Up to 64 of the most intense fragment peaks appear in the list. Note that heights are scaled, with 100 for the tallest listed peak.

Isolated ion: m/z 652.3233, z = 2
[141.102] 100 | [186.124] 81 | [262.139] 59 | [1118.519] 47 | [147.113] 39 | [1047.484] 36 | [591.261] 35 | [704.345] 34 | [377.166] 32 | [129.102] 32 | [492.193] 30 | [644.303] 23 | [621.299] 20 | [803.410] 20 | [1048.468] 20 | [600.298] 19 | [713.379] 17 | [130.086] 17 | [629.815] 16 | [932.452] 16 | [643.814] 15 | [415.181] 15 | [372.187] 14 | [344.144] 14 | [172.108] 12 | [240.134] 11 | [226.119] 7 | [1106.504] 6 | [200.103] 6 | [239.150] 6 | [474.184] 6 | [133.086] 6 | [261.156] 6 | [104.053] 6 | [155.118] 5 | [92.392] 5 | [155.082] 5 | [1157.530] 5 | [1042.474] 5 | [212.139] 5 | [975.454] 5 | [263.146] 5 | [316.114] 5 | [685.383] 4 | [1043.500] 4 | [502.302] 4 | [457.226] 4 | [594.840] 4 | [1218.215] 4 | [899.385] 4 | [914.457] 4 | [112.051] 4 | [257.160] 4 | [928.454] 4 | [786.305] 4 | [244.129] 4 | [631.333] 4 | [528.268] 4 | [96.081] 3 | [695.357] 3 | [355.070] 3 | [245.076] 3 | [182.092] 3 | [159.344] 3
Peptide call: [Carbamidomethyl]-KADEVIVDDDK
Chance of being right: 0.80
Lower-ranked matches: K[Carbamidomethyl]ADEVIVDDDK - 0.10
Positional isomers that this scan does not fully resolve.
Organism: Helicobacter pylori
Annotated peaks for the first candidate:
- b1, 186.124
- y2, 262.139
- y10, 1118.519
- y1, 147.113
- y9, 1047.484
- y5, 591.261
- y6, 704.345
- y3, 377.166
- y1-H2O, 129.102
- y4, 492.193
- y7, 803.410
- b5, 600.298
- b6, 713.379
- y1-NH3, 130.086
- y8, 932.452
- precursor-NH3²⁺, 643.814
- ADEV internal, 415.181
- b3, 372.187
- DEV internal, 344.144
- b2-NH3, 240.134
- b2-H2O, 239.150
- y4-H2O, 474.184
- b10, 1157.530
- ADE internal, 316.114
- a6, 685.383
- DEVI internal, 457.226
- b2, 257.160
- y2-H2O, 244.129
- DE internal, 245.076

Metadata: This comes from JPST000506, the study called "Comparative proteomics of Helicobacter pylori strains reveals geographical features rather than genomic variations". Sample details: organism: Helicobacter pylori. Proteolysis: trypsin.